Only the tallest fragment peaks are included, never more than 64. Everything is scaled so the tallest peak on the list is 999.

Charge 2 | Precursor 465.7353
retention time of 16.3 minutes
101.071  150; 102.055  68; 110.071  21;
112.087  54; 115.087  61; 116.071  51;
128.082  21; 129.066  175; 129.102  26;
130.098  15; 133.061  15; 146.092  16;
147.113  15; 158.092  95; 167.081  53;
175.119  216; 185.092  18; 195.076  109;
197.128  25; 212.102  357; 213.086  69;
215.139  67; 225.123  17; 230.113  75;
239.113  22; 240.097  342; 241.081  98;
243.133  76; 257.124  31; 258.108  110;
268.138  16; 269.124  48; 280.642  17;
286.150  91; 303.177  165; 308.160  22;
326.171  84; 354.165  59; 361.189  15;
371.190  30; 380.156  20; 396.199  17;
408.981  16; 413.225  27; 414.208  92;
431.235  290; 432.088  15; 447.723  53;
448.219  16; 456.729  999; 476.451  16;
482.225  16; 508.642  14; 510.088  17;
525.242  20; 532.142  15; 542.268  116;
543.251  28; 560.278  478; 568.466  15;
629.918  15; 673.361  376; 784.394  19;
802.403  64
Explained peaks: [(101.071, "a1"), (102.055, "imm. E"), (112.087, "imm. R-NH3"), (158.092, "y1-NH3"), (175.119, "y1"), (215.139, "int(EI-CO)"), (225.123, "int(EI-H2O)"), (230.113, "a2"), (240.097, "b2-H2O"), (241.081, "b2-NH3"), (243.133, "int(EI)"), (257.124, "int(QQ)"), (258.108, "b2"), (280.642, "y4++"), (286.150, "y2-NH3"), (303.177, "y2"), (354.165, "b3-NH3"), (371.190, "b3"), (413.225, "y3-H2O"), (414.208, "y3-NH3"), (431.235, "y3"), (456.729, "prec-H2O++"), (482.225, "b4-H2O"), (542.268, "y4-H2O"), (543.251, "y4-NH3"), (560.278, "y4"), (673.361, "y5"), (784.394, "y6-H2O"), (802.403, "y6")]
Likeliest peptide: QEIEQQR
How sure: 98%
Runners-up: nothing close
Formula: C37H63N13O15
Calculated mass: 929.4567 Da
Mass error: -0.7 ppm
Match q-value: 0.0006
Order not shown by the fragments: none

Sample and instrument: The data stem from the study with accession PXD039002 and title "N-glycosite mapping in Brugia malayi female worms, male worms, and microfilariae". In terms of species, the sample is from Brugia malayi. Sample conditions: material: whole worms; time: adult female; treatment: PNGase F deglycosylation in 18O water; extract: total tryptic peptides (no enrichment). Proteins were subjected to digestion with trypsin. Instrument: Q Exactive; fragmentation: HCD.